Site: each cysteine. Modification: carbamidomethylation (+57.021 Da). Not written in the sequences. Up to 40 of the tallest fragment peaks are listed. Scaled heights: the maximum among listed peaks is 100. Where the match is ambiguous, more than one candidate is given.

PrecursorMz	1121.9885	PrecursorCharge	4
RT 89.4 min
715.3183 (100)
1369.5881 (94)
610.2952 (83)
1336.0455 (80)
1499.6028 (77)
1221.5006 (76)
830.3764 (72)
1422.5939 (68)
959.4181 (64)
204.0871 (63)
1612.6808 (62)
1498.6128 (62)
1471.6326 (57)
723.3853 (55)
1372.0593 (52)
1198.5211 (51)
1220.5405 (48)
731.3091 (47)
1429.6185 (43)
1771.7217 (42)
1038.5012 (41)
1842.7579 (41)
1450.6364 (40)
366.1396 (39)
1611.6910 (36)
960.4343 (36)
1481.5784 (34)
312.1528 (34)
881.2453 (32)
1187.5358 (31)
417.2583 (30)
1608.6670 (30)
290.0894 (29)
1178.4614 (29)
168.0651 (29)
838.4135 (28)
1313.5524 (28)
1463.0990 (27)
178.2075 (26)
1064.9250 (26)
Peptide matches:
1) KCDPTEVELDNQIVTATQSN(deam)ICDEDSATETCYTYDRNK [0.25]
2) KCDPTEVELDNQIVTATQ(deam)SNICDEDSATETCYTYDRNK [0.15]
These differ only in where the modification sits.
Neutral mass: 4483.925 Da
Fragment matches under the best match:
ion	m/z
y3	417.2583
b12++	715.3183
b6	731.3091
b7	830.3764
b8	959.4181
y19++	1178.4614
b10	1187.5358
y9	1220.5405
y23++	1372.0593
y24++	1422.5939
b12	1429.6185
y11	1450.6364
y25-H2O++	1463.0990

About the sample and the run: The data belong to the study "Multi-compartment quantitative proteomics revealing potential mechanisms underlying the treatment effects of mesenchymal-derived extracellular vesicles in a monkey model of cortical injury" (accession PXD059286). The biological source of the sample is Macaca mulatta. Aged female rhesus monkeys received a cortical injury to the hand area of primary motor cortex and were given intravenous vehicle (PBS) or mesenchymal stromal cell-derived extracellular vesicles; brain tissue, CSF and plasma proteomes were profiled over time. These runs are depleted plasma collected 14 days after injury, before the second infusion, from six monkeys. Sample details: material: depleted plasma; health: cortical injury of primary motor cortex; time: 14 days after injury (before second infusion). The digesting enzyme was trypsin. Fragment spectra were generated by HCD and measured on Orbitrap Fusion Lumos.